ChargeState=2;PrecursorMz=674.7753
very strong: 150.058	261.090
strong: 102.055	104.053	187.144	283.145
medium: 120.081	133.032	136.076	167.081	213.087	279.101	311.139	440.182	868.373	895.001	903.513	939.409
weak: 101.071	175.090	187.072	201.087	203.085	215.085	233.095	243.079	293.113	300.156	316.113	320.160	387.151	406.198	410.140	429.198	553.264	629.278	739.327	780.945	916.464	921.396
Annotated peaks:
y1 150.058
y2 279.101
y3 410.140
b2 311.139
b3 440.182
b4 553.264
b6 739.327
b7 868.373
b8 939.409
y2-H2O 261.090
b8-H2O 921.396
a2 283.145
int. AM-CO 175.090
int. GE 187.072
int. EA 201.087
int. AM 203.085
int. YE 293.113
int. ELG 300.156
int. GEE 316.113
int. GEEA 387.151
int. YEL 406.198
int. ELGE 429.198
E immonium 102.055
M immonium 104.053
F immonium 120.081
Y immonium 136.076
Interpretation: FYELGEEAMEM, secure
Modifications: none; Chemical formula: C59H85N11O21S2; Mass error: -0.2 ppm; Matched intensity: 74%; Backbone bonds with an ion: 8 of 10; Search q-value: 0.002; From protein: Potassium voltage-gated channel subfamily A member 2 (Kcna2, P63141); Position in protein: 115-125; Measured neutral mass: 1347.536 Da

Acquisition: Organism(s): Mus musculus. Recorded for this sample: material: brain. Digestion: trypsin. The mass spectrometer was Q Exactive.